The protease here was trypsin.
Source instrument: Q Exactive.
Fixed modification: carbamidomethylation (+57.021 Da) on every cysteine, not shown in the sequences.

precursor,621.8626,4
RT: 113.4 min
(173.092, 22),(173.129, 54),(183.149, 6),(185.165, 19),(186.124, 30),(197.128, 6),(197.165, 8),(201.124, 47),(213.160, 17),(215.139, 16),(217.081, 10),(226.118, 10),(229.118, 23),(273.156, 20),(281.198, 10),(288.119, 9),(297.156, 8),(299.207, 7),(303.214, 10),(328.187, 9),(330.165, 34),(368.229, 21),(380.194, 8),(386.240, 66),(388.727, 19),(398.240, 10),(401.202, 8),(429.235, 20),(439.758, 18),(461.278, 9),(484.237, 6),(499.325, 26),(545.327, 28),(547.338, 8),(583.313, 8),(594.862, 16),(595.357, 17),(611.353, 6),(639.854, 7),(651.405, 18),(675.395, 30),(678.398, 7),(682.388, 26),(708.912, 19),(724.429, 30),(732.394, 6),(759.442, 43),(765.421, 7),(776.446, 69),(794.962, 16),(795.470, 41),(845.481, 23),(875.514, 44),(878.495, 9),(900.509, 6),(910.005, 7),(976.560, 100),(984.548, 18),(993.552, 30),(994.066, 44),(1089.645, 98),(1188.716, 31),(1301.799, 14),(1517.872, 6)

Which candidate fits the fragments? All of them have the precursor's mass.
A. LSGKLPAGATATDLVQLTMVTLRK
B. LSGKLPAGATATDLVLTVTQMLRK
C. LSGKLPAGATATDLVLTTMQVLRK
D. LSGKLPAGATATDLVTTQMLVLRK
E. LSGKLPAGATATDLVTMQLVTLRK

B; LSGKLPAGATATDLVLTVTQMLRK. Number of matched b and y ions: 20 for A, 25 for B, 21 for C, 19 for D and 20 for E.

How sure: confident, 99%
Peaks accounted for: 976.560 = y8+, 1089.645 = y9+, 776.446 = y6+, 386.240 = b4+, 173.129 = a2+, 201.124 = b2+, 875.514 = y7+, 759.442 = y13++, 795.470 = b9+, 330.165 = int(TDL), 1188.716 = y10+, 675.395 = y5+, 993.552 = y19++, 724.429 = b8+, 186.124 = int(GK), 545.327 = y9++, 499.325 = b5+, 229.118 = int(DL), 845.481 = y15++, 173.092 = int(AT), 368.229 = b4-H2O+, 429.235 = int(TDLV), 273.156 = int(SGK), 388.727 = y6++, 708.912 = y12++, 185.165 = int(LV-CO), 651.405 = y11++, 984.548 = y19-H2O++, 439.758 = b10-H2O++, 213.160 = int(LV), 794.962 = y14++, 594.862 = y10++, 215.139 = int(LT), 1301.799 = y11+, 398.240 = b9++, 217.081 = int(TD), 303.214 = y2+, 226.118 = int(PAG), 288.119 = int(ATD), 328.187 = int(DLV), 297.156 = int(PAGA), 547.338 = y4+, 401.202 = int(ATDL), 583.313 = b13-H2O++, 299.207 = int(GKL), 639.854 = b14-H2O++, 197.128 = int(LT-H2O), 1517.872 = y13+, 900.509 = y17-H2O++